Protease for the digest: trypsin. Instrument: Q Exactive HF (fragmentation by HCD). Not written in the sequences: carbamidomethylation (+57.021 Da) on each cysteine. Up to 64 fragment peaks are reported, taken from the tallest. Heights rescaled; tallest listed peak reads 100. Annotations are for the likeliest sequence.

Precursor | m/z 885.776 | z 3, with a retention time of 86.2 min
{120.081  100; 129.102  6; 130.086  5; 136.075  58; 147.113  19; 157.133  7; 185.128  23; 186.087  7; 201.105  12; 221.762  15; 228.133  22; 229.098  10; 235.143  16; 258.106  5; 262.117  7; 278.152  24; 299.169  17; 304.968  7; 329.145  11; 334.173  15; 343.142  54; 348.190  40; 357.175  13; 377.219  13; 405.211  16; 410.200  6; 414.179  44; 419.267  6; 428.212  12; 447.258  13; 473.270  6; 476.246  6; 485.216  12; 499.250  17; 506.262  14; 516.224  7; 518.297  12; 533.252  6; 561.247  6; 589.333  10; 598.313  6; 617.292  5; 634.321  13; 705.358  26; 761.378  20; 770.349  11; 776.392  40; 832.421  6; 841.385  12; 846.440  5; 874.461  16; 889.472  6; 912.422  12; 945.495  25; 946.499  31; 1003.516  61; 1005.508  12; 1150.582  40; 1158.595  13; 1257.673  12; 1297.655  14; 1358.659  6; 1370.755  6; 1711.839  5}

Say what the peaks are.
120.081 Imm-F; 1003.516 y10; 136.075 Imm-Y; 343.142 internal PMN; 414.179 internal APMN; 1150.582 y11; 348.190 b3; 776.392 y7; 946.499 y9; 705.358 y6; 945.495 b10; 278.152 y2; 185.128 b2; 228.133 internal GGL; 761.378 b8; 147.113 y1; 299.169 internal VAAG; 874.461 b9; 405.211 internal AYVA; 334.173 internal AYV; 1297.655 y12; 506.262 y4; 357.175 internal QEV; 377.219 y3; 634.321 y5; 447.258 b4; 518.297 b5; 428.212 internal AQEV; 201.105 internal PM-28; 329.145 internal AQE; 589.333 b6; 229.098 internal PM; 262.117 internal FGG; 157.133 a2; 186.087 internal NA; 129.102 y1-18; 1358.659 b14; 561.247 internal PMNAF; 889.472 y8; 130.086 y1-17; 617.292 y5-17; 258.106 internal QE

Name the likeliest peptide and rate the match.
LAYVAAGDLAPMNAFFGGLAAQEVMK - 0.99

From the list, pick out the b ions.
b2, b3, b4, b5, b6, b8, b9, b10 and b14.

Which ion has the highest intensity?
The ion Imm-F accounts for m/z 120.081: the immonium ion of phenylalanine.

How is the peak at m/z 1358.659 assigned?
The peak at m/z 1358.659 belongs to b14, i.e. the first 14 residues (LAYVAAGDLAPMNA), charge 1+.